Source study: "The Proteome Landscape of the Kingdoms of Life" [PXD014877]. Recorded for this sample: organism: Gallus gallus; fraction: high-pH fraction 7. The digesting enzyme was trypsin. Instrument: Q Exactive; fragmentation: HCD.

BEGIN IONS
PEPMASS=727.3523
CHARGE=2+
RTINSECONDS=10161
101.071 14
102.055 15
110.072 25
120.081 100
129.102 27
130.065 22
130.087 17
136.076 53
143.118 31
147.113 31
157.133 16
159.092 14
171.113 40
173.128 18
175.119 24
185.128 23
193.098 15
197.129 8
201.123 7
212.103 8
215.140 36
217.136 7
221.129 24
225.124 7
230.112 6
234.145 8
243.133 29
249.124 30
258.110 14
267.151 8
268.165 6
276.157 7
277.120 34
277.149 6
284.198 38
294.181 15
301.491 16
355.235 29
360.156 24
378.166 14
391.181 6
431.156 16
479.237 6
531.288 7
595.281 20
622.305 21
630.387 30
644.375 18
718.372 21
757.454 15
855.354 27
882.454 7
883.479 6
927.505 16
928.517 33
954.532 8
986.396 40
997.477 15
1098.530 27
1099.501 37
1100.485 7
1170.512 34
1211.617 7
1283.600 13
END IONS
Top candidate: AVIALMEMGFDEK
Conf.: 0.90
Modifications: none | Formula: C64H104N14O20S2 | Error: -6.3 ppm | Intensity explained: 37% | Backbone bonds with an ion: 9 of 12 | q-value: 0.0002 | Precursor neutral mass: 1452.690 Da
Labelled peaks:
mz,ion
102.055,imm(E)
120.081,imm(F)
129.102,y1-H2O
130.087,y1-NH3
143.118,a2
147.113,y1
171.113,b2
276.157,y2
284.198,b3
355.235,b4
391.181,y3
595.281,y5
855.354,y7
986.396,y8
1170.512,y10
1283.600,y11